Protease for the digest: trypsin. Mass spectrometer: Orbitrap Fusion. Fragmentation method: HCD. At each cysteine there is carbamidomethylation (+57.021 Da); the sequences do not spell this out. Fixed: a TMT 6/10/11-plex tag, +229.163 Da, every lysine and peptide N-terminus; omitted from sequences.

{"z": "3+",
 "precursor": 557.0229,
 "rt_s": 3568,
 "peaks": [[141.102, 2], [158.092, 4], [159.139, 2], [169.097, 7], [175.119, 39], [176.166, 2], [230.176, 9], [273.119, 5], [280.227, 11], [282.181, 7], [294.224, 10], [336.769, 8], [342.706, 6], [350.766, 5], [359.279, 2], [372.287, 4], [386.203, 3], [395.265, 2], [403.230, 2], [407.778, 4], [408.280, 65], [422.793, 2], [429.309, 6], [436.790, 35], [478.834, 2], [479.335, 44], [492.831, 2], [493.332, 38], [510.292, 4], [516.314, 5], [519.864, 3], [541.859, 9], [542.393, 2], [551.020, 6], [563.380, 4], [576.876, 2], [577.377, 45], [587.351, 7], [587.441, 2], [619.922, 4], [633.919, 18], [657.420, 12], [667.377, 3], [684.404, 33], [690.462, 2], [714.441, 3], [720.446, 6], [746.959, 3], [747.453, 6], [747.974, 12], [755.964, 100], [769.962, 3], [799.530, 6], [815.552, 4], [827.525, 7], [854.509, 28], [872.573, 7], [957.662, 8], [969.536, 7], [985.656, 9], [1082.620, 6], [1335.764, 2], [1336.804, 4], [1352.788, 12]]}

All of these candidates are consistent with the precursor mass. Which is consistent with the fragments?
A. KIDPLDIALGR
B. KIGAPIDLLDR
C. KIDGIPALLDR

C = KIDGIPALLDR.

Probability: 99%
Fragment assignments: y1 (175.119); y3 (403.230); y4 (516.314); y5 (587.351); y6 (684.404); y6^2+ (342.706); y8 (854.509); y9 (969.536); y10 (1082.620); b1 (587.441); b1^2+ (294.224); b2^2+ (350.766); b3 (815.552); b3^2+ (408.280); b4 (872.573); b4^2+ (436.790); b5 (985.656); b5^2+ (493.332); b6^2+ (541.859); b7^2+ (577.377); b8^2+ (633.919); b9^2+ (690.462); b10^2+ (747.974); y1-NH3 (158.092); y2-NH3 (273.119); y3-NH3 (386.203); y6-NH3 (667.377); a5 (957.662); precursor-H2O^3+ (551.020); internal PA-CO (141.102); internal PA (169.097)